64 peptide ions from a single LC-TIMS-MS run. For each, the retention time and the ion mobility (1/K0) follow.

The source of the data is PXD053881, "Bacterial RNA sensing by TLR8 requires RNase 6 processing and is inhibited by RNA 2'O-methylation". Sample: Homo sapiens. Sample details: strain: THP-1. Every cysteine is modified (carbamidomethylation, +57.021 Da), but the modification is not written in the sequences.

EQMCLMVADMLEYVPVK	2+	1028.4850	92.1	1.208
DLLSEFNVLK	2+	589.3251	86.6	0.894
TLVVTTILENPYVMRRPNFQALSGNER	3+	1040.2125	93.9	1.112
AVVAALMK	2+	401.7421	32.1	0.760
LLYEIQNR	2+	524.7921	36.8	0.862
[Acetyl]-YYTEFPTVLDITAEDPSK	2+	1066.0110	90.3	1.180
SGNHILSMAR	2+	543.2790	16.9	0.863
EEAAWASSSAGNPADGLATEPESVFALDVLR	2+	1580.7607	89.8	1.471
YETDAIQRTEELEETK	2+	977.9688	36.4	1.130
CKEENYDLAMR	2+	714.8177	21.3	0.970
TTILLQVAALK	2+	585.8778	73.1	0.931
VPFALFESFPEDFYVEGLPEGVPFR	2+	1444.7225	95.2	1.386
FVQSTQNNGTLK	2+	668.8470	12.7	0.949
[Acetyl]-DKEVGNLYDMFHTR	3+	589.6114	66.1	0.867
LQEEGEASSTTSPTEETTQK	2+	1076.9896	16.3	1.157
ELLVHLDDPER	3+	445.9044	46.7	0.789
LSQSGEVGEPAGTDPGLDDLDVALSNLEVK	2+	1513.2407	88.7	1.406
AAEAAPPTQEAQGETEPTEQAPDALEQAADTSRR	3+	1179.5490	50.9	1.082
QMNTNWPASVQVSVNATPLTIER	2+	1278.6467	80.1	1.298
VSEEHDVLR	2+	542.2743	9.6	0.866
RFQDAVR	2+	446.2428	7.6	0.783
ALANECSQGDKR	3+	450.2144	3.0	0.749
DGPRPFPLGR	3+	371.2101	34.4	0.692
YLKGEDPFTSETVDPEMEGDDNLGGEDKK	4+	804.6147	58.9	1.007
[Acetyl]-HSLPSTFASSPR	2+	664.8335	33.1	0.950
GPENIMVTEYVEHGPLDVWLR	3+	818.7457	88.0	0.930
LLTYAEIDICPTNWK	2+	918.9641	80.9	1.121
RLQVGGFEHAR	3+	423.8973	14.6	0.737
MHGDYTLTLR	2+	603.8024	32.3	0.923
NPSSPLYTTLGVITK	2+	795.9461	74.5	1.054
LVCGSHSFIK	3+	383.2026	18.8	0.753
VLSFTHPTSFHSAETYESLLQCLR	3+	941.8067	79.7	1.022
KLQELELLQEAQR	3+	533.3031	57.6	0.828
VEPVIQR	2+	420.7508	26.1	0.774
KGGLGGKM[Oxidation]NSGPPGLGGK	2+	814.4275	36.3	1.050
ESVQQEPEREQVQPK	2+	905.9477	10.6	1.138
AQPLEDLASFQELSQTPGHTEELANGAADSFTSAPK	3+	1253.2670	83.8	1.255
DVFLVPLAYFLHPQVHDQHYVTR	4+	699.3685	87.0	0.953
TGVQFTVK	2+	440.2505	27.2	0.774
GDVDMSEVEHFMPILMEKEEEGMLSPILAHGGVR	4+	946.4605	90.2	1.154
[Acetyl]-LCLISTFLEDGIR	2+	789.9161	95.3	1.042
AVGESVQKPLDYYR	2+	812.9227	35.7	1.073
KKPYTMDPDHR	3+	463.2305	5.6	0.761
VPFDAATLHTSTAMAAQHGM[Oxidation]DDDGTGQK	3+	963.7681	45.2	1.066
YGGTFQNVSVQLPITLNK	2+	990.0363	80.2	1.181
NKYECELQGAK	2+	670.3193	12.4	0.958
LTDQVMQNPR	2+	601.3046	20.3	0.918
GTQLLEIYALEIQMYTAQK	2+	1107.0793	91.0	1.297
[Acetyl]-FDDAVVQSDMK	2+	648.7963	57.9	0.943
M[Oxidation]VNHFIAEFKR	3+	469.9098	29.5	0.734
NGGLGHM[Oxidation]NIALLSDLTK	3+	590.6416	67.2	0.798
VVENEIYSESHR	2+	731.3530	17.9	1.016
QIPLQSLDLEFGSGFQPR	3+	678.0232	86.1	0.953
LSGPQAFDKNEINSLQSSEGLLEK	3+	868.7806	70.0	0.974
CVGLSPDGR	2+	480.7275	15.8	0.819
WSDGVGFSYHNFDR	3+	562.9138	56.2	0.814
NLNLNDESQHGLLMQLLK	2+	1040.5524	80.2	1.203
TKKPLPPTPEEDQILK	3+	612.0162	33.3	0.844
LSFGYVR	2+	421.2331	30.9	0.799
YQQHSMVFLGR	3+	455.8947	35.1	0.784
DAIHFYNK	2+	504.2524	23.6	0.844
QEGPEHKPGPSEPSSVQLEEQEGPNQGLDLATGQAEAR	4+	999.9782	52.7	0.915
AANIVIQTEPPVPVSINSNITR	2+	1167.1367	74.8	1.256
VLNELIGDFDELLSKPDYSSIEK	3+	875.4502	90.2	0.991